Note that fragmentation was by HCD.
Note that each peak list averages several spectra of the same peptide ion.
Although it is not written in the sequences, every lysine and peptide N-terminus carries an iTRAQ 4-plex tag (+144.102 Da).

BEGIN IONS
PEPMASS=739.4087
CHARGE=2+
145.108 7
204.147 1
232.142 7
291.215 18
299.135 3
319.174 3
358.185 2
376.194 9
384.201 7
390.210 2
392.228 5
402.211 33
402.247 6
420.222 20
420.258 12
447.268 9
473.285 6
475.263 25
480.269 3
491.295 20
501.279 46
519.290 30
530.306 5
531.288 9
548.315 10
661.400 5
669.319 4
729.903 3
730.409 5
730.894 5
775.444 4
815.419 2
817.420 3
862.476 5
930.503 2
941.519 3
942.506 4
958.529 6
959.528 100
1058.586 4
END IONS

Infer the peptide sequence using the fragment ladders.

The precursor, m/z 739.4087 with charge state 2+, has neutral mass 1476.803 Da.

y series (read from the C-terminus; start 19.018, water plus a proton):
y1 291.215: +272.197 = K(+144.10)
y2 420.258: +129.043 = E
y3 548.315: +128.057 = Q
y4 661.400: +113.085 = L/I
y5 775.444: +114.044 = N
y6 862.476: +87.032 = S
y7 959.528: +97.052 = P
Spacing between the final y ion and MH+: 518.28 = residues left unassigned

b-ion ladder, read starting at the N-terminus, from a single proton (1.007):
b1 232.142: +231.135 = S with the terminal +144.10
b2 319.174: +87.032 = S
b3 420.222: +101.048 = T
b4 519.290: +99.068 = V
b? 817.420: +298.130 = residues left unassigned
b? 930.503: +113.083 = L/I
The gap from the last b ion to the whole peptide (MH+, less water) is 529.30, which corresponds to residues left unassigned

The peptide SSTVPSNIQEK is the match, with a theoretical mass of 1476.803 Da. The ladders do not distinguish L from I.

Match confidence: very high
Labelled peaks: {"y1": 291.215, "y2": 420.258, "y3": 548.315, "y4": 661.400, "y5": 775.444, "y6": 862.476, "y7": 959.528, "y7++": 480.269, "b1": 232.142, "b2": 319.174, "b3": 420.222, "b4": 519.290, "b7": 817.420, "b8": 930.503, "y2-H2O": 402.247, "y3-H2O": 530.306, "y3-NH3": 531.288, "y7-H2O": 941.519, "y7-NH3": 942.506, "b3-H2O": 402.211, "b4-H2O": 501.279, "a1": 204.147, "a3": 392.228, "a4": 491.295, "parent-H2O++": 730.409, "parent-NH3++": 730.894, "int(PSN)": 299.135, "int(PSNIQE)": 669.319, "intact tag": 145.108}